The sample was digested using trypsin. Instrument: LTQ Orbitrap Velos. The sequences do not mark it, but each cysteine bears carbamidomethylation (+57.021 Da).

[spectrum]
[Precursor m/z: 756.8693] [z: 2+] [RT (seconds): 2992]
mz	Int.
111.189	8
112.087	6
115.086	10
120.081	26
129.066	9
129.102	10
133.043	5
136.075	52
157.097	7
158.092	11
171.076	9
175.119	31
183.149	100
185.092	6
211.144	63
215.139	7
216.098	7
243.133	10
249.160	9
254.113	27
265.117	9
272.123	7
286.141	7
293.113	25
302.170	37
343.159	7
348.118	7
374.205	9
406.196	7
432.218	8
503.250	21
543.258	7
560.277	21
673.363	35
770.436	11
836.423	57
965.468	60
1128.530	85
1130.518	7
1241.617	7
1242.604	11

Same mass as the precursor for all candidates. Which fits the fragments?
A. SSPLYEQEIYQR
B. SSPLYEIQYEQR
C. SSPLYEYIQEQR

Answer: C (SSPLYEYIQEQR).

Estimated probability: 99%
Marked peaks: 112.087 [imm R-NH3]; 136.075 [imm Y]; 157.097 [int. SP-CO]; 158.092 [y1-NH3]; 175.119 [y1]; 183.149 [int. PL-CO]; 185.092 [int. SP]; 211.144 [int. PL]; 254.113 [b3-H2O]; 265.117 [int. YE-CO]; 272.123 [b3]; 293.113 [int. YE]; 374.205 [int. PLY]; 406.196 [int. LYE]; 432.218 [y3]; 503.250 [int. PLYE]; 560.277 [y4]; 673.363 [y5]; 836.423 [y6]; 965.468 [y7]; 1128.530 [y8]; 1241.617 [y9]